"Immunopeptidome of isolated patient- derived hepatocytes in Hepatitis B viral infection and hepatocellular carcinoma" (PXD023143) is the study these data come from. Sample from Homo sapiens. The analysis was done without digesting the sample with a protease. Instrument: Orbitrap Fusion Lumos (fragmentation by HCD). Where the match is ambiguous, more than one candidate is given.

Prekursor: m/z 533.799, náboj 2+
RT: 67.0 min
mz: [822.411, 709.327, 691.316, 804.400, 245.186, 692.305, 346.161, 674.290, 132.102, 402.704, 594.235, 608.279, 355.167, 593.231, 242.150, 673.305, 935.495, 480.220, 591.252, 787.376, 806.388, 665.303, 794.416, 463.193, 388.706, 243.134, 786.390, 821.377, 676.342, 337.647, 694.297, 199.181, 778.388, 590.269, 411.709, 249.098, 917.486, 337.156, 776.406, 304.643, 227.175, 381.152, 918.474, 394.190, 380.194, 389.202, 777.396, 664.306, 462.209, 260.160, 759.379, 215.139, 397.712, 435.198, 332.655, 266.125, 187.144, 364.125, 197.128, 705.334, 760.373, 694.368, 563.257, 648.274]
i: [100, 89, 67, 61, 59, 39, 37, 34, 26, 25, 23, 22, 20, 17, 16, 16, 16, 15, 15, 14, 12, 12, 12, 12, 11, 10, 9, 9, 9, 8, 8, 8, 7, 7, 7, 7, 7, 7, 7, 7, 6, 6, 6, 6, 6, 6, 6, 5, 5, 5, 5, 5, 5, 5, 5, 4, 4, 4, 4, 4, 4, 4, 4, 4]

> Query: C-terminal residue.
Leucine or isoleucine, i.e. L/I.

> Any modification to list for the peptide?
Nope.

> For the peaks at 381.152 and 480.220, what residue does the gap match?
The observed gap, 99.068, agrees with the residue mass of valine (V), 99.068.

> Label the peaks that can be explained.
132.10 y1, 245.19 y2, 266.13 b2, 381.15 b3, 480.22 b4, 608.28 b5, 304.64 b5++, 709.33 b6, 355.17 b6++, 822.41 b7, 411.71 b7++, 935.50 b8, 227.18 y2-H2O, 249.10 b2-NH3, 364.13 b3-NH3, 462.21 b4-H2O, 463.19 b4-NH3, 590.27 b5-H2O, 591.25 b5-NH3, 691.32 b6-H2O, 692.31 b6-NH3, 346.16 b6-H2O++, 804.40 b7-H2O, 402.70 b7-H2O++, 917.49 b8-H2O, 918.47 b8-NH3, 794.42 a7, 187.14 internal TL-CO, 197.13 internal TL-H2O, 215.14 internal TL

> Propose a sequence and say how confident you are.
{"QHDVQTLLL": 0.99}

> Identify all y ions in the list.
y1 and y2.

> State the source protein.
Sterile alpha motif domain-containing protein 9-like (SAMD9L, Q8IVG5), residues 1032 to 1040.